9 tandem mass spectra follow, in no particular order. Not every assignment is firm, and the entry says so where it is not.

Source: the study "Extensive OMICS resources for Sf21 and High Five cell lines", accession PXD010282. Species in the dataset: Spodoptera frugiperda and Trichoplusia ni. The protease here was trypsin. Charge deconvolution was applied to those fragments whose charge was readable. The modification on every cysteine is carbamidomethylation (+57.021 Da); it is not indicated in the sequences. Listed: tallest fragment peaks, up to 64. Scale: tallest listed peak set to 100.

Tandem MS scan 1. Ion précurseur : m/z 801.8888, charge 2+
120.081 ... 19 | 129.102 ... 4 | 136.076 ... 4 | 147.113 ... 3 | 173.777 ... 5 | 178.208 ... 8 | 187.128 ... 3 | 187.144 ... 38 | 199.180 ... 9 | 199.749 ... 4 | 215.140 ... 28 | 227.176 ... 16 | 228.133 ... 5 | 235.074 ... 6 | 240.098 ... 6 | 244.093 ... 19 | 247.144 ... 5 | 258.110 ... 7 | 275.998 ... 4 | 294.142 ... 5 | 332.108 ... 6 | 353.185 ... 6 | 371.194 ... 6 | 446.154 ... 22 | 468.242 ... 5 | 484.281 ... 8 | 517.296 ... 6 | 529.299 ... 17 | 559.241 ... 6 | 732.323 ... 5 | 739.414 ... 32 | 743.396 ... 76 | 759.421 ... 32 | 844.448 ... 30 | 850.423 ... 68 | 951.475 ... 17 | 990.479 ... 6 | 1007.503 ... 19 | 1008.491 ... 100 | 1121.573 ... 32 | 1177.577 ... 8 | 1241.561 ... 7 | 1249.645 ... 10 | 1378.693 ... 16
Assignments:
147.113 y(1)
517.296 y(4)
743.396 y(6)
844.448 y(7)
1007.503 y(8)
1241.561 y(10)
215.140 b(2)
129.102 y(1)-H2O
990.479 y(8)-NH3
1177.577 y(10)-CH4SO
187.144 a(2)
353.185 internal ELQ-H2O
371.194 internal ELQ
120.081 immonium F
136.076 immonium Y
Candidate peptides:
- TLFSM(ox)YTPELQEK: 99%
Calculated monoisotopic mass: 1601.7647 Da
Precursor mass error: -1.0 ppm
Organism: Trichoplusia ni

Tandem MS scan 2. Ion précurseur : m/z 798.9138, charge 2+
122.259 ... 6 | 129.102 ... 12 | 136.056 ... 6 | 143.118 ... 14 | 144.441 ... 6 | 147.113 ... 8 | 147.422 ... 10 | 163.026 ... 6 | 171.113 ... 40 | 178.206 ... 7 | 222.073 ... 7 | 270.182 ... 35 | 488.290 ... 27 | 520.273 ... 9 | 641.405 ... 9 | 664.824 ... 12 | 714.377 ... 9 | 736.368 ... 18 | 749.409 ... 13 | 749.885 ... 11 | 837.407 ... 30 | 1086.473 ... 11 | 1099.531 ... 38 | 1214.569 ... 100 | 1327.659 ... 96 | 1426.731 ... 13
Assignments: nothing assigned
Candidate peptides: no peptide assigned

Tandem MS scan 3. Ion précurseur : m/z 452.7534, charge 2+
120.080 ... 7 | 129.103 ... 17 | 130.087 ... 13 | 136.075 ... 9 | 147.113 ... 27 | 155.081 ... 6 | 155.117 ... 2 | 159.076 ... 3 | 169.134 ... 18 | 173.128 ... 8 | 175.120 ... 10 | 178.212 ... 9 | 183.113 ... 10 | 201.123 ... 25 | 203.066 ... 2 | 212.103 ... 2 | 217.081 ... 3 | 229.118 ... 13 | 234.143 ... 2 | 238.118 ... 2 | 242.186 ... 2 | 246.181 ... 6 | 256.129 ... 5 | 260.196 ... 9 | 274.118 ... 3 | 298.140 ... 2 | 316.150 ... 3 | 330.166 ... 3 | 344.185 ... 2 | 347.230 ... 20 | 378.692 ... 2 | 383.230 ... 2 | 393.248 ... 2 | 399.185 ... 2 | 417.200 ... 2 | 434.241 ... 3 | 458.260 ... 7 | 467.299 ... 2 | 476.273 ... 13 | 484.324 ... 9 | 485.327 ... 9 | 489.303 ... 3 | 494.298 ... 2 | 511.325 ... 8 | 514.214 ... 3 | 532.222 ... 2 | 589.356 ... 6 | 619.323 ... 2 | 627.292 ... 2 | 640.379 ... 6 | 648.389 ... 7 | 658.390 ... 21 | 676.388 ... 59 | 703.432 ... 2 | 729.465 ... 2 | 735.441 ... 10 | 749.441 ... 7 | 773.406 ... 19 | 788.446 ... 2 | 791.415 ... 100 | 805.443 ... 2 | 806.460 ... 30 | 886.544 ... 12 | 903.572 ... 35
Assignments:
147.113 y(1)
260.196 y(2)
347.230 y(3)
476.273 y(4)
589.356 y(5)
676.388 y(6)
791.415 y(7)
229.118 b(2)
316.150 b(3)
129.103 y(1)-H2O
130.087 y(1)-NH3
242.186 y(2)-H2O
458.260 y(4)-H2O
773.406 y(7)-H2O
298.140 b(3)-H2O
627.292 b(6)-H2O
201.123 a(2)
203.066 internal DS
217.081 internal ES
330.166 internal SLE
417.200 internal SLES
Candidate peptides:
- IDSLESLK: 99%
Calculated monoisotopic mass: 903.4913 Da
Precursor mass error: +1.0 ppm
Organism: Trichoplusia ni

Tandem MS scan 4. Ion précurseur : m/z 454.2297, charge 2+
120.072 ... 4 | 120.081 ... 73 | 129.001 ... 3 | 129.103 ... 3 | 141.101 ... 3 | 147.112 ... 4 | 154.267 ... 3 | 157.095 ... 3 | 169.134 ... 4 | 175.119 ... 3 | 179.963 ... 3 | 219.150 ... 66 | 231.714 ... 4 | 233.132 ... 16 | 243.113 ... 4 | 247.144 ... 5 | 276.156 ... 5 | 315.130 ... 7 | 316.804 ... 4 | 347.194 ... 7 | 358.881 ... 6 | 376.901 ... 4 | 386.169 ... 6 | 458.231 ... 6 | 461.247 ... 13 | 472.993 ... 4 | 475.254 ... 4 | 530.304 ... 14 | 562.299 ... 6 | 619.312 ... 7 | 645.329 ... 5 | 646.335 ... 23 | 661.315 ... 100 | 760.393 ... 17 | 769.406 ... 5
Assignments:
147.112 y(1)
276.156 y(2)
347.194 y(3)
475.254 y(4)
661.315 y(6)
760.393 y(7)
247.144 b(2)
129.103 y(1)-H2O
458.231 y(4)-NH3
219.150 a(2)
157.095 internal VG
315.130 internal GEQ
386.169 internal GEQA
120.081 immonium F
Candidate peptides:
- FVGEQAEK: 95%
Calculated monoisotopic mass: 906.4447 Da
Precursor mass error: +0.2 ppm
Organism: Trichoplusia ni

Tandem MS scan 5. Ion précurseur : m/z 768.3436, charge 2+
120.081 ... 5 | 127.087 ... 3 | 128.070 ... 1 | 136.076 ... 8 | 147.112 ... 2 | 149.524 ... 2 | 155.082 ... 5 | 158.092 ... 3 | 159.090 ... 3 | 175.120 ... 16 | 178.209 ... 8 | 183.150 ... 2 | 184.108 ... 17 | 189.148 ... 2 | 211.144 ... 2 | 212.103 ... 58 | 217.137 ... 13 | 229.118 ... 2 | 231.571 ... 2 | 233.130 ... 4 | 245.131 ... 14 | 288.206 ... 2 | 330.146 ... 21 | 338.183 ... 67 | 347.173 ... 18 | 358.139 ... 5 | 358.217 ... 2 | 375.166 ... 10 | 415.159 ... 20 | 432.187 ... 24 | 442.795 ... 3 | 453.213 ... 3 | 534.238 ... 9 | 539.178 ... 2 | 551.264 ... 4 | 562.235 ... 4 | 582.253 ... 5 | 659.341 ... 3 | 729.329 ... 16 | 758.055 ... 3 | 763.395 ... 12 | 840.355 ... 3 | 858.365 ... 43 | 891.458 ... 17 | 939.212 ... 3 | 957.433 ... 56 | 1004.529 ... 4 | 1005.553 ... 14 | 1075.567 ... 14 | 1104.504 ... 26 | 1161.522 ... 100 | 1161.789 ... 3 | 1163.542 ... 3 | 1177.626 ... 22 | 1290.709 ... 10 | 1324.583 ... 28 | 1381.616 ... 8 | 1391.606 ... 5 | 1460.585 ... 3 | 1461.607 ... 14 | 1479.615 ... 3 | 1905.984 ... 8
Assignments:
147.112 y(1)
729.329 y(5)
957.433 y(7)
1104.504 y(8)
1161.522 y(9)
375.166 b(3)
432.187 b(4)
358.139 b(3)-NH3
415.159 b(4)-NH3
562.235 b(5)-NH3
347.173 a(3)
120.081 immonium F
136.076 immonium Y
Candidate peptides:
- (ac)-M(ox)GKGFNNYMCKK: 40%

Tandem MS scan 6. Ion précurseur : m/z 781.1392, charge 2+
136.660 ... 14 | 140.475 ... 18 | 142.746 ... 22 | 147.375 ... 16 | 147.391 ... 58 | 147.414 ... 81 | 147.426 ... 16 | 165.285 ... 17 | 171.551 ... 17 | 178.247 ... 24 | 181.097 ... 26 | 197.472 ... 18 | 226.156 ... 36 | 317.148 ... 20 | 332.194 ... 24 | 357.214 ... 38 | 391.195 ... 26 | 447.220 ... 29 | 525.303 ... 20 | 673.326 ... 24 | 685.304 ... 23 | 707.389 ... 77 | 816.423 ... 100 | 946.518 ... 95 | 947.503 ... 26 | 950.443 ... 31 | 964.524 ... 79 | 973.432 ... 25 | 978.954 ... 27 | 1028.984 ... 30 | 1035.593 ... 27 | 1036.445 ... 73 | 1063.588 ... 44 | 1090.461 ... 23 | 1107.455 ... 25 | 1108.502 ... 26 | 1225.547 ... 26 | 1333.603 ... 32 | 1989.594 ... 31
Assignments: nothing assigned
Candidate peptides: unidentified

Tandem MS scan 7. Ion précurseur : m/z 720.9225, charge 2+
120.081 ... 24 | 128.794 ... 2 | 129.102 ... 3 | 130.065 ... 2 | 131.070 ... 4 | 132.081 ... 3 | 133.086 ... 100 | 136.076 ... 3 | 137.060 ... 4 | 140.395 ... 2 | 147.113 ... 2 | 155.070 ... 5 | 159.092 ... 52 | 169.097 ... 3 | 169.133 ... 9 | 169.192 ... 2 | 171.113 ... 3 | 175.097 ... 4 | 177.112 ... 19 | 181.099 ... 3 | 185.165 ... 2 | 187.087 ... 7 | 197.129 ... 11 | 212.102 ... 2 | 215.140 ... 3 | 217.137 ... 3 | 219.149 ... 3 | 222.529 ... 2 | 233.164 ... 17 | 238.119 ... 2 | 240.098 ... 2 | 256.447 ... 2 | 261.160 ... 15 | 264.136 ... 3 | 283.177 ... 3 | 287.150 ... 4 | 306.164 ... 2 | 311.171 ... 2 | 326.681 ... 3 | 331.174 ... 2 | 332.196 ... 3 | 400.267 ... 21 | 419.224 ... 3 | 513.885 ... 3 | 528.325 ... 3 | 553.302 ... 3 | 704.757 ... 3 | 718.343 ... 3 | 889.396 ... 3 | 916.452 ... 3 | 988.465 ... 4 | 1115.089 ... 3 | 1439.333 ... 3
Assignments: nothing assigned
Candidate peptides: no confident match

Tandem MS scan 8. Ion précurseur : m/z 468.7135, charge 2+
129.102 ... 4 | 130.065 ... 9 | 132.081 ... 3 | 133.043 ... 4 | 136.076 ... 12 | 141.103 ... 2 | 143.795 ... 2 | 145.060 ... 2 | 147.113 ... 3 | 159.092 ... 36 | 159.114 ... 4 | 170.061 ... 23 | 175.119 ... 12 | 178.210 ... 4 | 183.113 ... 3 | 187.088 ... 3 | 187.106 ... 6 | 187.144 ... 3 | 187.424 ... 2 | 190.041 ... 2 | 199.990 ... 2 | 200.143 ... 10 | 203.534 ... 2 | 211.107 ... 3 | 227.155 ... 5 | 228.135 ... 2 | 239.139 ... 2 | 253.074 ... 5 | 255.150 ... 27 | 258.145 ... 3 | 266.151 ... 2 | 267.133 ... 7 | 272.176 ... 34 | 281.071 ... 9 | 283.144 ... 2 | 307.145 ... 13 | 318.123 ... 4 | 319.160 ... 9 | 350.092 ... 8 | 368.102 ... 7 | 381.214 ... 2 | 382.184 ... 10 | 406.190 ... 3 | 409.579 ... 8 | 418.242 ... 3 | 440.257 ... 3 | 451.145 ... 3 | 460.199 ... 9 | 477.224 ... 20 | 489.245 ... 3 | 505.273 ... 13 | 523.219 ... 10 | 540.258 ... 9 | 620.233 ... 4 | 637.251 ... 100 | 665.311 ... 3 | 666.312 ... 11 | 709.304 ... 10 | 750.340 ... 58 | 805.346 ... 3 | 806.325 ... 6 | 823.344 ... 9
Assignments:
175.119 y(1)
406.190 y(3)
477.224 y(4)
637.251 y(5)
750.340 y(6)
460.199 b(3)
318.123 y(2)-NH3
620.233 y(5)-NH3
272.176 a(2)
133.043 immonium C(cam)
159.092 immonium W
Candidate peptides:
- WLCAACR: 90%
Calculated monoisotopic mass: 935.4106 Da
Precursor mass error: +2.0 ppm
Organism: Trichoplusia ni

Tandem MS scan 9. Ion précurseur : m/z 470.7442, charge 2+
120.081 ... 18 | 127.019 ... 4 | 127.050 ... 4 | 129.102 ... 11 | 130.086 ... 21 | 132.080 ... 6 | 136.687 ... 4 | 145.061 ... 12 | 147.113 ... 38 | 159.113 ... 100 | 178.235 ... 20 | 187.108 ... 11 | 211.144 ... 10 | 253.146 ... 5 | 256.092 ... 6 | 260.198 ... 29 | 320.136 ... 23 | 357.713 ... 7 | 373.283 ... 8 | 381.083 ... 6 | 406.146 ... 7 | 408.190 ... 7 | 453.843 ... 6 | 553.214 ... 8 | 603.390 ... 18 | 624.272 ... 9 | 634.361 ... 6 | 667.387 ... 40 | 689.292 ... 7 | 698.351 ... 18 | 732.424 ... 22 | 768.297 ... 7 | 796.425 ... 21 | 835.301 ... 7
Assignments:
147.113 y(1)
260.198 y(2)
373.283 y(3)
667.387 y(5)
796.425 y(6)
145.061 b(2)
129.102 y(1)-H2O
130.086 y(1)-NH3
603.390 y(5)-CH4SO
127.050 b(2)-H2O
256.092 b(3)-H2O
120.081 immonium F
Candidate peptides:
- GSEFM(ox)LIK: 90%
Calculated monoisotopic mass: 939.4736 Da
Precursor mass error: +0.3 ppm
Organism: Trichoplusia ni